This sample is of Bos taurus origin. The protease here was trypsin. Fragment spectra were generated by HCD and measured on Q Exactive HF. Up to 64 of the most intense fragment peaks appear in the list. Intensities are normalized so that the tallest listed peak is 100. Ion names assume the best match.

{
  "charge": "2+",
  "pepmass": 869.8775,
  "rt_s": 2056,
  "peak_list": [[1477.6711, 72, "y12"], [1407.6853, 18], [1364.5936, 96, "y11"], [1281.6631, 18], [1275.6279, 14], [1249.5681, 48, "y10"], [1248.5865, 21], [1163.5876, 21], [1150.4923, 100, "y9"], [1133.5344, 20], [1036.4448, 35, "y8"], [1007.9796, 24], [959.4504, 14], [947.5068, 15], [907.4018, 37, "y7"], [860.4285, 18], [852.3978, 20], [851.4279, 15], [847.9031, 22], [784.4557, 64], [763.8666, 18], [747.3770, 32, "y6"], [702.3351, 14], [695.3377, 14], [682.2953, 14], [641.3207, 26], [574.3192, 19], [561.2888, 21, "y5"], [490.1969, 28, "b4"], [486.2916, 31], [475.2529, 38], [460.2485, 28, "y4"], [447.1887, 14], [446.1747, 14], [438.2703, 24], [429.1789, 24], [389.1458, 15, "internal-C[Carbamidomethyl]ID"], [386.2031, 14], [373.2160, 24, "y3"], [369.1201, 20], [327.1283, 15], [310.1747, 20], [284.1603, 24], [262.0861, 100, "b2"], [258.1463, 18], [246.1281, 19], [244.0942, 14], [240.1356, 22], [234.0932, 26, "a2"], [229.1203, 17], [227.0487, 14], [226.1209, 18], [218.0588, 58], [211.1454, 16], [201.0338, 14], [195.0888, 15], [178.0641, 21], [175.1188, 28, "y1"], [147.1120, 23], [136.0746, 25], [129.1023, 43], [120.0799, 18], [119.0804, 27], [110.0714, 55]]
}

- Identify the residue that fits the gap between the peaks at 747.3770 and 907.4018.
  Subtraction gives 160.0248, which matches the residue mass of cysteine (C) with carbamidomethylation (160.0306).

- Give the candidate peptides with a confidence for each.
  TC[Carbamidomethyl]IDVNEC[Carbamidomethyl]WTSPTR
Confidence in the match: 0.99

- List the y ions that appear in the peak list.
  y1, y3, y4, y5, y6, y7, y8, y9, y10, y11 and y12.

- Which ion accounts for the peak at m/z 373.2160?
  m/z 373.2160 is assigned as y3, that is, the last 3 residues (PTR), charge 1+.

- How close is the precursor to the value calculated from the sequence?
  theoretical_mz=869.8798; error=-2.6 ppm.